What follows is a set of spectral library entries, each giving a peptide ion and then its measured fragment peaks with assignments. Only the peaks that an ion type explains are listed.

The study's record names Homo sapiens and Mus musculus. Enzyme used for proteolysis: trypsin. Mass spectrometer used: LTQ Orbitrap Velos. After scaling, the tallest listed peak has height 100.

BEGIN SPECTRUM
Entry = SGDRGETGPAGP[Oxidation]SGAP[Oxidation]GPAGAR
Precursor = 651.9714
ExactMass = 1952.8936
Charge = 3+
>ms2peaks
127.0502:5.59 b2-H2O,127.0866:4.61 int. GP-CO,141.1022:3.18 int. PA-CO,143.0814:8.97 int. GP[Oxidation]-CO,145.0606:3.87 b2,155.0814:5.20 int. GP,158.0923:5.44 y1-NH3,169.0969:4.65 int. PA,171.0763:18.32 int. GP[Oxidation],173.0557:3.65 int. GD
173.0920:8.44 int. P[Oxidation]S-CO,175.1189:4.45 y1,183.0763:6.29 int. P[Oxidation]S-H2O,201.0868:5.74 int. P[Oxidation]S,226.1184:5.41 int. GPA,240.0975:12.81 int. GP[Oxidation]S-H2O,258.1082:14.32 int. GP[Oxidation]S,303.1771:3.59 y3,321.1714:6.62 y7++,329.1452:13.23 int. AGP[Oxidation]S
467.2248:3.21 int. P[Oxidation]GPAGA,471.2673:5.93 y5,485.2399:3.61 y11++,528.2882:8.95 y6,574.2574:3.04 a6,602.2513:4.30 b6,641.3356:100.00 y7,712.3723:8.97 y8,732.3257:2.50 a8,760.3199:19.08 b8
769.3941:17.29 y9,838.4160:6.95 y10-H2O,856.4266:7.40 y10,900.4158:11.03 a10,928.4111:19.89 b10,952.4557:5.72 y11-NH3,957.4371:4.36 a11,969.4740:21.52 y11,985.4319:30.35 b11,1026.4941:10.76 y12
1313.5688:3.68 b15,1314.5701:3.81 b15 iso1
END SPECTRUM
Confidence: high, 90%

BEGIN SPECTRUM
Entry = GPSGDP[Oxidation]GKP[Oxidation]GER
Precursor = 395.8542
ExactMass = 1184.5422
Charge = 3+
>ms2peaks
112.0872:3.00 imm R-NH3,117.0661:5.09 int. SG-CO,127.0502:3.09 int. SG-H2O,127.0866:86.91 a2,143.0814:6.10 int. P[Oxidation]G-CO,145.0605:11.49 int. SG,155.0814:34.18 b2,157.0972:3.45 int. PS-CO,158.0926:2.16 y1-NH3,171.0765:11.13 int. P[Oxidation]G
173.0555:3.20 int. GD,175.1189:16.71 y1,185.0922:2.48 int. PS,186.1236:18.60 int. GK,201.0872:1.77 int. DP[Oxidation]-CO,224.1029:3.41 b3-H2O,229.0815:2.12 int. DP[Oxidation],237.6189:6.68 y4++,242.0771:2.48 int. SGD-H2O,242.1133:6.74 b3
260.0872:10.21 int. SGD,286.1032:2.22 int. GDP[Oxidation],299.1712:32.96 int. P[Oxidation]GK,300.1187:3.36 int. P[Oxidation]GE,357.1401:18.80 int. PSGD,361.1824:9.16 y3,386.7006:18.43 y7++,414.1979:2.33 int. DP[Oxidation]GK,456.2195:2.16 y4-H2O,457.2038:5.32 y4-NH3
472.7249:2.69 y9++,474.2303:100.00 y4,516.2408:2.43 y10++,527.2093:2.30 b6,584.2280:1.70 b7,602.3250:5.58 y5,659.3464:10.06 y6,772.3937:18.63 y7
END SPECTRUM
Confidence: high, 90%

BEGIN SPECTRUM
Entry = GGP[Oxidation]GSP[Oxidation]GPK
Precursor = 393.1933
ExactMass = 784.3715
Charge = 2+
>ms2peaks
115.0503:64.80 b2,129.1022:39.13 y1-H2O,130.0862:13.12 y1-NH3,147.1128:34.47 y1,226.1546:12.15 y2-H2O,244.1655:28.41 y2,258.1091:9.26 int. P[Oxidation]GS,301.1869:24.57 y3,336.1715:78.98 y7++,414.2342:61.49 y4
483.2584:10.44 y5-H2O,501.2664:23.58 y5,540.2795:11.53 y6-H2O,558.2874:100.00 y6,671.3354:56.33 y7
END SPECTRUM
Confidence: high, 90%